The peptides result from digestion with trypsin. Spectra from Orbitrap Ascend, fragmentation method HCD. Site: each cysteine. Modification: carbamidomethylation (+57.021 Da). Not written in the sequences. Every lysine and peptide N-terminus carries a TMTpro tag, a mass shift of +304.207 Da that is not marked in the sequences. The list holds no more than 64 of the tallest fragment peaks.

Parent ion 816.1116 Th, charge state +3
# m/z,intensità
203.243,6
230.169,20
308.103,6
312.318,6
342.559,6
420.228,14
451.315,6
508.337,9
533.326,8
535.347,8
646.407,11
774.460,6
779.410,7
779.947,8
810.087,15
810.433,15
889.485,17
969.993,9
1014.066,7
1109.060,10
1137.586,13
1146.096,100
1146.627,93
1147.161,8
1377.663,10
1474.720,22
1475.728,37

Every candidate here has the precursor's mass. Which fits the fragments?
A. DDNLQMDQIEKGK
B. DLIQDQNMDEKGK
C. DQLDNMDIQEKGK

B
Matched b and y ions stand at 6 for A, 10 for B and 6 for C.

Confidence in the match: 99%
Peak annotations: 451.32 [y1], 508.34 [y2], 533.33 [b2], 535.35 [y4^2+], 646.41 [b3], 774.46 [b4], 810.43 [precursor-17^3+], 889.49 [b5], 969.99 [b11^2+], 1014.07 [y12^2+], 1377.66 [b9]